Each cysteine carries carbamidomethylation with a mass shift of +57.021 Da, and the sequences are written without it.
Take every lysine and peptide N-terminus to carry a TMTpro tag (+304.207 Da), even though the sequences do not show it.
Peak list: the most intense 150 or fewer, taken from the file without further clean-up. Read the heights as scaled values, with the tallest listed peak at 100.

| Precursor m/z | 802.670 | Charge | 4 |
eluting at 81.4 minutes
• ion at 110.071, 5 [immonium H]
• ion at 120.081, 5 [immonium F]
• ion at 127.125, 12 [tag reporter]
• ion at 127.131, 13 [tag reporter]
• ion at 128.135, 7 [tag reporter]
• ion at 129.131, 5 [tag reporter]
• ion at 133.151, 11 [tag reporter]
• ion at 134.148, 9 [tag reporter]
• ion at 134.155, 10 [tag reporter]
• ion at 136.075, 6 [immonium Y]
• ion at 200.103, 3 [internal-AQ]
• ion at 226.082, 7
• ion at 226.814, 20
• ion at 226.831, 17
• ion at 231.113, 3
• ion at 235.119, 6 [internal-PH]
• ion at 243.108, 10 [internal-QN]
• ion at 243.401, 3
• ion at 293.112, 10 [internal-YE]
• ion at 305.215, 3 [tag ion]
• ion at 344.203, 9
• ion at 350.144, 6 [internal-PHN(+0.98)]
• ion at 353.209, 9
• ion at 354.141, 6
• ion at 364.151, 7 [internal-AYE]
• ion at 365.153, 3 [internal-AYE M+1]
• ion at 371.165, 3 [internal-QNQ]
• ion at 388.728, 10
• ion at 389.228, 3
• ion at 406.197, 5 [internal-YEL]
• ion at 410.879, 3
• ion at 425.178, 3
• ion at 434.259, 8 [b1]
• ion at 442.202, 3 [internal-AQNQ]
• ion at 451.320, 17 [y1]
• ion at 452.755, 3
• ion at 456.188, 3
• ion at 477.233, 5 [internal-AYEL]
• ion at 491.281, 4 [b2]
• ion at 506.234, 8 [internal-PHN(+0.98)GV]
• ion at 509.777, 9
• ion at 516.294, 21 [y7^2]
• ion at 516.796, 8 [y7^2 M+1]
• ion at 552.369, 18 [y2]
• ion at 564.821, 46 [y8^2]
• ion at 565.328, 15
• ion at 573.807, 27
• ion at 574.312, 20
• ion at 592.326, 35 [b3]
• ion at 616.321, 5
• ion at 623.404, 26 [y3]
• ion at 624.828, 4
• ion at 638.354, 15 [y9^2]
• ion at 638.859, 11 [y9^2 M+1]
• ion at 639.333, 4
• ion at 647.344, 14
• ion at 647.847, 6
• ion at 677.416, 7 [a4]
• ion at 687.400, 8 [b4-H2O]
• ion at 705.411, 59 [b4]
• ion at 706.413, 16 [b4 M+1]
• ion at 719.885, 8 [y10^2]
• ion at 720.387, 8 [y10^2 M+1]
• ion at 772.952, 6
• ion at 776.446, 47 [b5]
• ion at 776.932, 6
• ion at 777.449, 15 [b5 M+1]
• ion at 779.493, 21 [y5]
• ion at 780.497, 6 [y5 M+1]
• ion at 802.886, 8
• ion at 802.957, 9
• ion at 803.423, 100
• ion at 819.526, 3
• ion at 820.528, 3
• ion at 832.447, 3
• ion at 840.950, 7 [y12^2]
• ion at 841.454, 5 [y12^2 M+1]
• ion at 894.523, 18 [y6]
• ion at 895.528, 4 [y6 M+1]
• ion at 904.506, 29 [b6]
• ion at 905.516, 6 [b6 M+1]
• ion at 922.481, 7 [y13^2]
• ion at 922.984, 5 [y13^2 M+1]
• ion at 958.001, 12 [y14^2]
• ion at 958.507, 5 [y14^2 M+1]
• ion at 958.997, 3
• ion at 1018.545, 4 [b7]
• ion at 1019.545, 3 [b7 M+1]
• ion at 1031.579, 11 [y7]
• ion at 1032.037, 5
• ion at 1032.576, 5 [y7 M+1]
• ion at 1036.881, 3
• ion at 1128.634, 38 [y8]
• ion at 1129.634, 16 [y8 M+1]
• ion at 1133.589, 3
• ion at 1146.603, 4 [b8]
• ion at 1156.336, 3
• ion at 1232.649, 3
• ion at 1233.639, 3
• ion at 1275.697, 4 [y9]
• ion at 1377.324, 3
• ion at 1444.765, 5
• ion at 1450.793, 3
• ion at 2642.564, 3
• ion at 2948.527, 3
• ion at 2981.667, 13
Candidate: EGTLAQNQFAYELYFPHN(+0.98)GVATK, confident
Modifications: deamidation on N18; Theoretical neutral mass: 3206.6534 Da; Matched intensity: 65%; Source protein: Lipoprotein (Bd3380, Q6MI02); Residues: 204-226; Protein's organism: Bdellovibrio bacteriovorus; Observed mass: 3206.651 Da; Order taken from the database: E12-L13, G19-V20

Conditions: Protease used: trypsin. Mass spectrometer used: Orbitrap Fusion Lumos.